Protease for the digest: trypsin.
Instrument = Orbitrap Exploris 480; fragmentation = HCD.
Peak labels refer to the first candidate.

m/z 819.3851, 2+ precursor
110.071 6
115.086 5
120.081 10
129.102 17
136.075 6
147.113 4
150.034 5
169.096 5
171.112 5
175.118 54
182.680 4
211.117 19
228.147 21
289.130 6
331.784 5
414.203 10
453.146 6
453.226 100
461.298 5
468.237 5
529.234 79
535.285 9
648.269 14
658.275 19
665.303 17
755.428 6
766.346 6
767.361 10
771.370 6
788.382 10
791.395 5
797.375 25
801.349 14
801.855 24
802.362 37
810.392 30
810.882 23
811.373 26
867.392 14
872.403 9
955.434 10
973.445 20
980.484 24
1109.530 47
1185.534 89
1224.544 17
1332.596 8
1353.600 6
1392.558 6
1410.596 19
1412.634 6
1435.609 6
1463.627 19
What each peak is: y1 +R = 175.118, y3 +FM = 453.226, y5 +PD = 665.303, y6 +T = 766.346, y7 +T = 867.392, y8 +L = 980.484, y9 +E = 1109.530, y10 +D = 1224.544, y11 +E = 1353.600, y12 +G = 1410.596, b2 +AR = 228.147, b4 +GE = 414.203, b5 +D = 529.234, b6 +E = 658.275, b7 +L = 771.370, b8 +T = 872.403, b9 +T = 973.445, b11 +PD = 1185.534, b12 +F = 1332.596, b13 +M = 1463.627, y2-NH3 = 289.130, y5-NH3 = 648.269, b2-NH3 = 211.117, b9-H2O = 955.434, parent-H2O^2 = 810.392, parent-NH3^2 = 810.882, immonium F = 120.081
ID: ARGEDELTTPDFMR [very strong]
Modified residues: none; Chemical formula: C68H108N20O25S; Precursor mass error: +2.5 ppm; Matched intensity: 73%; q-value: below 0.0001; Precursor neutral mass: 1636.756 Da; Stretches of unproven order: A1-R2, P10-D11